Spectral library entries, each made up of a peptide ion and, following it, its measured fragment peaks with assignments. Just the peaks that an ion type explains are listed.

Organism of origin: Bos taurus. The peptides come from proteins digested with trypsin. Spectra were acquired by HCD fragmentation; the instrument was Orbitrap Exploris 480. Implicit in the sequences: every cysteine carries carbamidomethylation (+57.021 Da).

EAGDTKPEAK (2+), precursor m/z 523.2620
129.102=100 y1-H2O+
130.086=23 y1-NH3+
147.113=68 y1+
173.092=28 a2+
183.076=19 b2-H2O+
201.087=7 b2+
218.150=25 y2+
230.113=18 a3+
244.093=11 int. AGD
337.198=10 y6++
394.711=8 y7++
423.222=11 y8++
444.245=40 y4+
458.740=10 y9++
514.256=28 parent-H2O++
572.339=7 y5+
673.388=13 y6+
788.413=9 y7+
845.438=21 y8+
Estimated confidence: 0.99